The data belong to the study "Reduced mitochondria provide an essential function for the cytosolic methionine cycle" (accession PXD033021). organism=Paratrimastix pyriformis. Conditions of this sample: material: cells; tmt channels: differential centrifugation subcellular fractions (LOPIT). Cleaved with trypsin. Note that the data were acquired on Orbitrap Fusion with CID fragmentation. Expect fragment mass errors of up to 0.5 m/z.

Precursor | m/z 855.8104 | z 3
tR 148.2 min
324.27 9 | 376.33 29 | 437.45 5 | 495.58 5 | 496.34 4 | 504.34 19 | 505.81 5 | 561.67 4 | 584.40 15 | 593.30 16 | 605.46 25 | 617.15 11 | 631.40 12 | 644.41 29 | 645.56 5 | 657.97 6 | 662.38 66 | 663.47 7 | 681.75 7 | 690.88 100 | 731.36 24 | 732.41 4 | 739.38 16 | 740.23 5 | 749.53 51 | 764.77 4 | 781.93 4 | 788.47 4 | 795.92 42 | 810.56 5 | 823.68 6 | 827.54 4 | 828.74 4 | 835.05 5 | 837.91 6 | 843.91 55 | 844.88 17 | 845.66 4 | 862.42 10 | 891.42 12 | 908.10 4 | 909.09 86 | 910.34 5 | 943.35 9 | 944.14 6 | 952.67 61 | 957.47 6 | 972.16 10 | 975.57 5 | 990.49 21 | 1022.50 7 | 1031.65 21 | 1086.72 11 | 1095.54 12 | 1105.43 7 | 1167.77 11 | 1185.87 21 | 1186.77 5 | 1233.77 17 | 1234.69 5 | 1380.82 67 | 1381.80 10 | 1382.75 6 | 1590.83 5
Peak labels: y(1)+ +K(tmt) at 376.33, y(2)+ +Q at 504.34, y(3)+ +T at 605.46, y(4)+ +G at 662.38, y(5)+ +S at 749.53, y(6)+ +L at 862.42, y(7)+ +L at 975.57, y(9)+ +PL at 1185.87, y(9)++ at 593.30, y(12)++ +DQF at 788.47, y(13)++ +V at 837.91, b(3)+ +(tmt)-LC(cam)Q at 631.40, b(5)+ +PY at 891.42, b(6)+ +V at 990.49, b(7)+ +D at 1105.43, b(8)+ +Q at 1233.77, b(9)+ +F at 1380.82, b(9)++ at 690.88, b(10)++ +P at 739.38, b(11)+ +L at 1590.83, b(11)++ at 795.92, b(13)++ +LL at 909.09, b(14)++ +S at 952.67, b(16)++ +GT at 1031.65, b(17)++ +Q at 1095.54, y(4)-H2O+ at 644.41, y(9)-H2O+ at 1167.77, y(9)-H2O++ at 584.40, y(10)-H2O++ at 657.97, b(12)-H2O++ at 843.91, b(15)-H2O++ at 972.16, b(17)-H2O++ at 1086.72, y(11)++ or y(5)-H2O+ at 731.36, y(4)-H2O+ iso1 at 645.56, y(4)+ iso1 at 663.47, y(9)+ iso1 at 1186.77, b(8)+ iso1 at 1234.69, b(9)+ iso1 at 1381.80
Sequences that fit:
  (tmt)-LC(cam)QPYVDQFPLLLSGTQK(tmt): very high
Elemental formula: C112[13C]8H191N25[15N]2O32S | Matched intensity: 86% | Species: Paratrimastix pyriformis | Precursor neutral mass: 2564.409 Da | Stretches of unproven order: L1-Q3, P4-Y5